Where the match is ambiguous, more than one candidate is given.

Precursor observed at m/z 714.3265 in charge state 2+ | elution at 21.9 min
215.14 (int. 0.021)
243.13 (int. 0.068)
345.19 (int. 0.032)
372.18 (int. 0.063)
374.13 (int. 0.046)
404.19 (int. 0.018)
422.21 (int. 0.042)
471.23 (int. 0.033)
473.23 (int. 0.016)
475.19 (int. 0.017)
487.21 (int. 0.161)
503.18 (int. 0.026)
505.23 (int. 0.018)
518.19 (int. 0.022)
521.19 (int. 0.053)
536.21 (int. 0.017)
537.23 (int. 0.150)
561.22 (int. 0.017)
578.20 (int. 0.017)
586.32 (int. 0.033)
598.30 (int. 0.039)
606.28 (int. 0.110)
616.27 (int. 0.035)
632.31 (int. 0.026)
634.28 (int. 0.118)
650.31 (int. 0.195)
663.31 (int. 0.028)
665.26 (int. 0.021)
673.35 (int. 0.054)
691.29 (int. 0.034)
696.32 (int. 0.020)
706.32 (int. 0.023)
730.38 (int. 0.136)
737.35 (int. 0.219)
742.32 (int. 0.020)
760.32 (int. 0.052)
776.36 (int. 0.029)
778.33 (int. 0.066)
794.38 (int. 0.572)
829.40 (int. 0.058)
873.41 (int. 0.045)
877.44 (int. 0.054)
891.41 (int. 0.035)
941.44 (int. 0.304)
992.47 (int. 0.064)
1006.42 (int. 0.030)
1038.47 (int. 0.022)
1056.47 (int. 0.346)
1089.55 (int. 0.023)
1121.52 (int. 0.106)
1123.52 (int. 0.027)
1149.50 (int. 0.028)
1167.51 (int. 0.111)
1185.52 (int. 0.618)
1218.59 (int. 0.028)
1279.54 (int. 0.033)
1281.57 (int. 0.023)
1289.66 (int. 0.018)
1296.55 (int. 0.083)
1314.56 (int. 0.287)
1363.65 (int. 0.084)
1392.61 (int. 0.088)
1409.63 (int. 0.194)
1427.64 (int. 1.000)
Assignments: [(243.13, "b2"), (372.18, "b3"), (422.21, "y3"), (471.23, "y8^2"), (487.21, "b4"), (521.19, "int(EEDF)"), (537.23, "y4"), (586.32, "y5-CH4SO"), (606.28, "a5"), (616.27, "b5-H2O"), (632.31, "y5-H2O"), (634.28, "b5"), (650.31, "y5"), (691.29, "b6"), (730.38, "y7-CH4SO"), (737.35, "y6"), (760.32, "b7-H2O"), (776.36, "y7-H2O"), (778.33, "b7"), (794.38, "y7"), (873.41, "b8-H2O"), (877.44, "y8-CH4SO"), (891.41, "b8"), (941.44, "y8"), (992.47, "y9-CH4SO"), (1038.47, "y9-H2O"), (1056.47, "y9"), (1121.52, "y10-CH4SO"), (1167.51, "y10-H2O"), (1185.52, "y10"), (1296.55, "y11-H2O"), (1314.56, "y11"), (1427.64, "p")]
Leading candidate: IEEDFGSLDQM(+15.99)K (confidence 0.99)
Modified residues: oxidation on M11
Calculated mass: 1426.6286 Da
Error: +6.9 ppm
Intensity explained: 83%
Neutral mass: 1426.638 Da
Order not shown by the fragments: Q10-K12

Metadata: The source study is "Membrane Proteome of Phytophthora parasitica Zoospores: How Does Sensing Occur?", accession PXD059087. The analysed material came from Phytophthora nicotianae. Recorded for this sample: material: zoospore flagella membrane fraction; time: zoospore stage; medium: V8 liquid medium, then 2% water agar for 7 days, zoospores released in water; extract: membrane-enriched (Mem-PER), SDS-PAGE gel band in-gel tryptic digest. Enzyme used for proteolysis: trypsin. Mass spectrometer used: timsTOF Pro.